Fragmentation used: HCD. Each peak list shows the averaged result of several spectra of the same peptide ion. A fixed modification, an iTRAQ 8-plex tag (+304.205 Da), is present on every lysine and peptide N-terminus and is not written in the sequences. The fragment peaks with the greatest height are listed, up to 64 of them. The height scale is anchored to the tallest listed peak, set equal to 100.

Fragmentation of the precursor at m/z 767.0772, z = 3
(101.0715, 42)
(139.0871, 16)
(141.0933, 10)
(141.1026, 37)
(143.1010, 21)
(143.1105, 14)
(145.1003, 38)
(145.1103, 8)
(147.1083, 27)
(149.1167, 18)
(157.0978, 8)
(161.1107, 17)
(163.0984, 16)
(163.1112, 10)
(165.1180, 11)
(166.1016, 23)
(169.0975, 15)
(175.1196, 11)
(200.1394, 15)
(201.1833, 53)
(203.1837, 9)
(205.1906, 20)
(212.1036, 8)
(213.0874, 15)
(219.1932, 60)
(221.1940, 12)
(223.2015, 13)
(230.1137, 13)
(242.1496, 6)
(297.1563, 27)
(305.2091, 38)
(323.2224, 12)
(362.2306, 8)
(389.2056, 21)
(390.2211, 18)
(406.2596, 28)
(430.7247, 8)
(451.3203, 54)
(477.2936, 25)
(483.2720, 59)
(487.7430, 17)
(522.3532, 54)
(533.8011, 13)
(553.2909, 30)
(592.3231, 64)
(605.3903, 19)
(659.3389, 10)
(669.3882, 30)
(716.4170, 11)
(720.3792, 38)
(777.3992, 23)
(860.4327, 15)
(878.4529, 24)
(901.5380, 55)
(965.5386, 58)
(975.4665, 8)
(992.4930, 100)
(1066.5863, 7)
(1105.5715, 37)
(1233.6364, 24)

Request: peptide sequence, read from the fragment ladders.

The precursor, m/z 767.0772 with charge state 3+, has neutral mass 2298.210 Da.

y ladder as read from the C-terminus, with water plus a proton (19.018) as the base:
y1 451.3203: +432.3025 = K(+304.21)
y2 522.3532: +71.0329 = A
y3 669.3882: +147.0350 = M(+15.99)
y ion 965.5386: +296.1504 = an open gap
y ion 1066.5863: +101.0477 = T
MH+ exceeds the last y ion by 1232.63, corresponding to an open gap

b series, read from the N-terminus, starting from a proton (1.007):
b1 406.2596: +405.2523 = T with the terminal +304.21
b2 477.2936: +71.0340 = A
b3 592.3231: +115.0295 = D
b4 720.3792: +128.0561 = Q
b5 777.3992: +57.0200 = G
b6 878.4529: +101.0537 = T
b7 992.4930: +114.0401 = N
b8 1105.5715: +113.0785 = L/I
b9 1233.6364: +128.0649 = Q

That gives TADQGTNLQT[296.1504 Da]M[Oxidation]AK; these steps do not settle the rest. Mass does not tell L from I, so L stands for either.

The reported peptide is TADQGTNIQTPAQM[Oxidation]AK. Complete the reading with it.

Gap 296.1504 -> PAQ (296.148)
Its calculated mass is 2298.210 Da, and the precursor gives 2298.210.

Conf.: 0.99
Identified fragments:
* 101.0715 = imm Q
* 141.1026 = PA-CO internal
* 169.0975 = PA internal
* 212.1036 = QT-H2O internal
* 230.1137 = QT internal
* 242.1496 = IQ internal
* 297.1563 = PAQ internal
* 305.2091 = intact tag
* 406.2596 = b1
* 451.3203 = y1
* 477.2936 = b2
* 483.2720 = y6²⁺
* 522.3532 = y2
* 533.8011 = y7²⁺
* 592.3231 = b3
* 605.3903 = y3-CH4SO
* 669.3882 = y3
* 720.3792 = b4
* 777.3992 = b5
* 860.4327 = b6-H2O
* 878.4529 = b6
* 901.5380 = y6-CH4SO
* 965.5386 = y6
* 975.4665 = b7-NH3
* 992.4930 = b7
* 1066.5863 = y7
* 1105.5715 = b8
* 1233.6364 = b9